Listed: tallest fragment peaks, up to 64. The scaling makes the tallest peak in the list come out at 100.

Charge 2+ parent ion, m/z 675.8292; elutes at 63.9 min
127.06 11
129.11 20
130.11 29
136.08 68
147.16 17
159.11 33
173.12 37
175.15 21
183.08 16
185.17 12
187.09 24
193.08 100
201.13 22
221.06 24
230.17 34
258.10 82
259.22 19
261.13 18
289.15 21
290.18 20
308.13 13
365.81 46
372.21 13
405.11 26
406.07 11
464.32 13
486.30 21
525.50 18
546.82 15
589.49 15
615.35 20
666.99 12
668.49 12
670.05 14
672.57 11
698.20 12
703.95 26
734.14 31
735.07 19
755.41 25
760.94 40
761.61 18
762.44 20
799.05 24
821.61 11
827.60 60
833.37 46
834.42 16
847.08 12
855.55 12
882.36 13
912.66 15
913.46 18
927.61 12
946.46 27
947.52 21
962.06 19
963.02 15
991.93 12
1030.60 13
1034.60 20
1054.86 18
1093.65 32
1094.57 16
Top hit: AWFLAM(ox)EGPANK
Estimated confidence: secure, 99%
Not ruled out: none
Modifications: oxidation on M6 | Chemical formula: C62H91N15O17S | Calculated mass: 1349.6438 Da | Error: +0.0 ppm | Share of listed intensity explained: 33% | Backbone bonds with an ion: 8 of 11 | Species: Mycolicibacterium smegmatis
Fragment annotation:
- y1-H2O, 129.11
- y1-NH3, 130.11
- y1, 147.16
- W immonium, 159.11
- a2, 230.17
- b2, 258.10
- y2, 261.13
- y6 2+, 308.13
- b3, 405.11
- y5, 486.30
- y6, 615.35
- p-H2O 2+, 666.99
- y7, 762.44
- y8, 833.37
- y8 isotope, 834.42
- y9, 946.46
- y9 isotope, 947.52
- y10, 1093.65
- y10 isotope, 1094.57

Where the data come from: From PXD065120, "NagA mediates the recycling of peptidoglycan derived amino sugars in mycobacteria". The sample under study is from Mycolicibacterium smegmatis. Whole-cell proteomics of Mycobacterium smegmatis wild type and a nagA deletion mutant grown in 7H9 medium to mid-exponential phase. The study asks how loss of the GlcNAc-6-P deacetylase NagA changes cell wall related protein abundance. Sample details: material: whole cells; medium: Middlebrook 7H9; time: mid-exponential phase (OD600 0.8); genotype: nagA deletion mutant. Peptides were generated by digestion with trypsin. MS used: Orbitrap Fusion. Fragment m/z values are accurate only to about 0.5.